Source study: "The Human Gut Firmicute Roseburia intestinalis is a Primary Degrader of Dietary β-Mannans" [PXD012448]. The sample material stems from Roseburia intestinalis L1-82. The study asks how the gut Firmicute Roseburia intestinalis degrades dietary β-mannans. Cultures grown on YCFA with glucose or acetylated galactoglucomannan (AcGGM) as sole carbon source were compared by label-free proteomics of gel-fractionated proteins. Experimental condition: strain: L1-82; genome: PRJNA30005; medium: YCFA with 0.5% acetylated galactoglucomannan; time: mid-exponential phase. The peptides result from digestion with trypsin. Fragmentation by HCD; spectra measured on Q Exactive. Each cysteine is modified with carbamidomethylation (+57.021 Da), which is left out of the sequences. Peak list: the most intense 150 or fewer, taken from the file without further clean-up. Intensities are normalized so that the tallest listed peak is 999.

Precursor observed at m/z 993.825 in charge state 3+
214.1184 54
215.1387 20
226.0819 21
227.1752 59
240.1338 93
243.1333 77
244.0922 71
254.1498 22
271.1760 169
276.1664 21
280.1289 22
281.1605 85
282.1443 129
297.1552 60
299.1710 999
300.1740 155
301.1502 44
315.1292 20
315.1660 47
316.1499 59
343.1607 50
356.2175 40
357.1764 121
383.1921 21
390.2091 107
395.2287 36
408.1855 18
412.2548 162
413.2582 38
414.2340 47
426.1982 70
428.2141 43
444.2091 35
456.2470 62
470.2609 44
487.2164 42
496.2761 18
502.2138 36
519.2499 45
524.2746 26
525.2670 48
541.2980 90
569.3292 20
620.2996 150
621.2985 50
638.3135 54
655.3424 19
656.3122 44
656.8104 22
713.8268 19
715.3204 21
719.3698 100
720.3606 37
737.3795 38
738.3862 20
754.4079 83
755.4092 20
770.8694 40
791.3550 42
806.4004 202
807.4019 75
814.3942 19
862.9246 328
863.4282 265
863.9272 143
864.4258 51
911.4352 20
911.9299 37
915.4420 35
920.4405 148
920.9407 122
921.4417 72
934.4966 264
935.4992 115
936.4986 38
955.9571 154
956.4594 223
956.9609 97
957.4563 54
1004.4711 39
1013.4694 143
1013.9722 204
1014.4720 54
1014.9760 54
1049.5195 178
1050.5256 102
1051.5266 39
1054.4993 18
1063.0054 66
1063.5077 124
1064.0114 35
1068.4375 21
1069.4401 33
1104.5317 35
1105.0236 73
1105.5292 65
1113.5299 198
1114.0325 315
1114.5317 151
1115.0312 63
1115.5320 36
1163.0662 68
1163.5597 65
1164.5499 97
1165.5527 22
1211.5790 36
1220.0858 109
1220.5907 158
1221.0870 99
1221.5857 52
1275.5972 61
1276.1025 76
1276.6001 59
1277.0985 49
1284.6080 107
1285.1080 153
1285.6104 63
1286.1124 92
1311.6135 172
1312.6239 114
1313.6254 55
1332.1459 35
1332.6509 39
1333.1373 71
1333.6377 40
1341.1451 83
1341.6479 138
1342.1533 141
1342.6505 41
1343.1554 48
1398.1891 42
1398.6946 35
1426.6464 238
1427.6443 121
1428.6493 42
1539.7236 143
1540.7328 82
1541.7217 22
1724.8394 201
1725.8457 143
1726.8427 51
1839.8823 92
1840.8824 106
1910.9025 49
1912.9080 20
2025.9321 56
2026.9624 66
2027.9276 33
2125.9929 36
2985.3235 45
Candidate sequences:
  NALLENVTVDAN[+0.9840]GKIDFDDKSVTENTR (confident, 99%)
PTMs: deamidation on N12; Molecular formula: C125H203N35O49; Theoretical neutral mass: 2978.4469 Da; Backbone bonds with an ion: 22 of 26; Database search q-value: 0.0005; Neutral mass: 2978.453 Da; Order not fixed by the main ion series: N1-L3, G13-K14, T26-R27
Peaks accounted for: 276.1664: y2 | 390.2091: y3 | 519.2499: y4 | 620.2996: y5 | 719.3698: y6 | 806.4004: y7 | 934.4966: y8 | 1049.5195: y9 | 525.2670: y9²⁺ | 1164.5499: y10 | 1311.6135: y11 | 656.3122: y11²⁺ | 1426.6464: y12 | 713.8268: y12²⁺ | 1539.7236: y13 | 1724.8394: y15 | 862.9246: y15²⁺ | 1839.8823: y16 | 920.4405: y16²⁺ | 1910.9025: y17 | 955.9571: y17²⁺ | 2025.9321: y18 | 1013.4694: y18²⁺ | 1063.0054: y19²⁺ | 1113.5299: y20²⁺ | 1163.0662: y21²⁺ | 1220.0858: y22²⁺ | 1284.6080: y23²⁺ | 1341.1451: y24²⁺ | 299.1710: b3 | 412.2548: b4 | 541.2980: b5 | 655.3424: b6 | 754.4079: b7 | 911.4352: y16-H2O²⁺ | 911.9299: y16-NH3²⁺ | 1004.4711: y18-H2O²⁺ | 1054.4993: y19-NH3²⁺ | 1104.5317: y20-H2O²⁺ | 1105.0236: y20-NH3²⁺ | 1211.5790: y22-NH3²⁺ | 1275.5972: y23-H2O²⁺ | 1332.1459: y24-H2O²⁺ | 281.1605: b3-H2O | 282.1443: b3-NH3 | 395.2287: b4-NH3 | 524.2746: b5-NH3 | 638.3135: b6-NH3 | 737.3795: b7-NH3 | 271.1760: a3 | 214.1184: int. NV | 215.1387: int. LE-CO | 226.0819: int. EN-H2O | 227.1752: int. LL | 243.1333: int. LE | 244.0922: int. EN | 297.1552: int. NVT-H2O | 301.1502: int. N[+0.9840]GK | 315.1660: int. NVT | 316.1499: int. TVD | 343.1607: int. ENV | 356.2175: int. LLE | 357.1764: int. LEN | 414.2340: int. NVTV | 444.2091: int. ENVT | 456.2470: int. LENV | 470.2609: int. LLEN | 300.1740: b3+i | 413.2582: b4+i | 621.2985: y5+i | 656.8104: y11²⁺+i | 738.3862: b7-NH3+i | 755.4092: b7+i | 807.4019: y7+i | 863.4282: y15²⁺+i | 863.9272: y15²⁺+2i | 864.4258: y15²⁺+3i | 920.9407: y16²⁺+i | 921.4417: y16²⁺+2i | 935.4992: y8+i | 936.4986: y8+2i | 956.4594: y17²⁺+i | 956.9609: y17²⁺+2i | 957.4563: y17²⁺+3i | 1013.9722: y18²⁺+i | 1014.4720: y18²⁺+2i | 1014.9760: y18²⁺+3i | 1050.5256: y9+i | 1051.5266: y9+2i | 1063.5077: y19²⁺+i | 1064.0114: y19²⁺+2i | 1105.5292: y20-NH3²⁺+i | 1114.0325: y20²⁺+i | 1114.5317: y20²⁺+2i | 1115.0312: y20²⁺+3i | 1163.5597: y21²⁺+i | 1165.5527: y10+i | 1220.5907: y22²⁺+i | 1221.0870: y22²⁺+2i | 1221.5857: y22²⁺+3i | 1276.1025: y23-H2O²⁺+i | 1276.6001: y23-H2O²⁺+2i | 1277.0985: y23-H2O²⁺+3i | 1285.1080: y23²⁺+i | 1285.6104: y23²⁺+2i | 1286.1124: y23²⁺+3i | 1312.6239: y11+i | 1313.6254: y11+2i | 1332.6509: y24-H2O²⁺+i | 1341.6479: y24²⁺+i | 1342.1533: y24²⁺+2i | 1342.6505: y24²⁺+3i | 1427.6443: y12+i | 1428.6493: y12+2i | 1540.7328: y13+i | 1725.8457: y15+i | 1726.8427: y15+2i | 1840.8824: y16+i